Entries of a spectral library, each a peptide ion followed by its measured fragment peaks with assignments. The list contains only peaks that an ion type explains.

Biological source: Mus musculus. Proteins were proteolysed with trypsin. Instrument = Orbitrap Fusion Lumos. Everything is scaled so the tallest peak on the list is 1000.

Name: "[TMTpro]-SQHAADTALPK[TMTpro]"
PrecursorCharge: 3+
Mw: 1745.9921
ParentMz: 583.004
m_z: [110.071, 274.689, 305.214, 329.185, 392.246, 400.221, 451.319, 492.308, 502.293, 520.304, 534.772, 548.372, 629.367, 657.363, 661.453, 728.399, 914.464, 997.500]
relInt: [619, 150, 222, 839, 138, 192, 428, 90, 112, 1000, 71, 997, 69, 102, 52, 694, 478, 522]
assignment: ["immonium H", "y2++", "whole tag", "b3++", "b1", "b5++", "y1", "a2", "b2-H2O", "b2", "b8-H2O++", "y2", "a3", "b3", "y3", "b4", "b6", "b7-H2O"]
Confidence: 0.99

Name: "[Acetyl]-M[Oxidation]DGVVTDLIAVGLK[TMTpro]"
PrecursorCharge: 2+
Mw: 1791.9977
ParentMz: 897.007
m_z: [190.053, 228.133, 272.123, 298.103, 305.079, 305.214, 362.101, 371.191, 433.174, 451.319, 461.169, 560.238, 564.402, 621.424, 720.493, 791.529]
relInt: [244, 83, 109, 61, 93, 311, 600, 78, 295, 1000, 736, 304, 193, 530, 191, 286]
assignment: ["b1", "int(AVG)", "int(DGV)", "b3-CH4SO", "b2", "whole tag", "b3", "int(DGVV)", "a4", "y1", "b4", "b5", "y2", "y3", "y4", "y5"]
Confidence: 0.99